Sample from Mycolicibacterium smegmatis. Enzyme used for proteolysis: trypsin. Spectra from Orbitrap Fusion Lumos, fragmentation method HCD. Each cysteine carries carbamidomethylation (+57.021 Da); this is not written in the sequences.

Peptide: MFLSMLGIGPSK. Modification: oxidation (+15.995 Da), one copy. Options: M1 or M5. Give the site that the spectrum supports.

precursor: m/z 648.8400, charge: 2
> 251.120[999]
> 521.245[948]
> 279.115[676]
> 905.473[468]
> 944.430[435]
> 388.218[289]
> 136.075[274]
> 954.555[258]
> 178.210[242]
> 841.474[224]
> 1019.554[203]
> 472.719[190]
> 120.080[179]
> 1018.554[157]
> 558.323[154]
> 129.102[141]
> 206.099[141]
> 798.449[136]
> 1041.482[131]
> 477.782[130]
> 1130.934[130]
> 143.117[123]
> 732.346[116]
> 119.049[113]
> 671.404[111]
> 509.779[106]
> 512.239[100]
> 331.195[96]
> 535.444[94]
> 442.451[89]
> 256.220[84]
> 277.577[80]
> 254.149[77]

M5 fits b2 at 279.115, y9 at 905.473 and y10 at 1018.554; the alternative, M1, fails to. The position is M5, as in MFLSM[Oxidation]LGIGPSK.

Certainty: 99%
Marked peaks: 120.080 imm(F) | 129.102 y1-H2O | 251.120 a2 | 279.115 b2 | 331.195 y3 | 388.218 y4 | 477.782 y10-CH4SO^2+ | 509.779 y10^2+ | 558.323 y6 | 671.404 y7 | 841.474 y9-CH4SO | 905.473 y9 | 954.555 y10-CH4SO | 1018.554 y10